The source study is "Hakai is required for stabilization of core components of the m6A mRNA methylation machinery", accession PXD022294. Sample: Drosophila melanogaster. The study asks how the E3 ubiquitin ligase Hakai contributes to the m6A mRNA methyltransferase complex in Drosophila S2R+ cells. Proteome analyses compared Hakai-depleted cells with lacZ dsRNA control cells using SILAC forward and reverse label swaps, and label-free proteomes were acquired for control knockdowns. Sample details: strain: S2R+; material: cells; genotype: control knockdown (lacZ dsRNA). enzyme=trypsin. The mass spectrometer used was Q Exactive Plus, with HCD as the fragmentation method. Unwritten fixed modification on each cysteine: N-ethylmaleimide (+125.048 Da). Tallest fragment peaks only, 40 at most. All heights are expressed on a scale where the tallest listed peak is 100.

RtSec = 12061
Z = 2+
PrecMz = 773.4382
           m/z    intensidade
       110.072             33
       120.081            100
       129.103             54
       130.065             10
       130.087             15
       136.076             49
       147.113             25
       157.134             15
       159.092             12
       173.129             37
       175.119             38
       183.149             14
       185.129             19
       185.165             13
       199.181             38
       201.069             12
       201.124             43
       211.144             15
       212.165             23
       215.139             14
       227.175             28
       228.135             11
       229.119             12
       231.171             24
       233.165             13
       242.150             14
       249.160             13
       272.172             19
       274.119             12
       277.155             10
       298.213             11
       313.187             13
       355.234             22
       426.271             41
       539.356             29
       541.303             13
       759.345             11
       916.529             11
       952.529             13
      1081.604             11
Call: LLQAIQQTQGFSLV 90%
Modified residues: none
Molecular formula: C70H116N18O21
Intensity explained: 34%
Protein: HECT and RLD domain containing E3 ubiquitin ligase 4, isoform C (Herc4, E8NHA2)
Protein's organism: Drosophila melanogaster
Measured neutral mass: 1544.862 Da
Fragment matches:
m/z 231.171: y2
m/z 227.175: b2
m/z 355.234: b3
m/z 426.271: b4
m/z 539.356: b5
m/z 1081.604: b10
m/z 199.181: a2
m/z 313.187: int(LQA)
m/z 120.081: imm(F)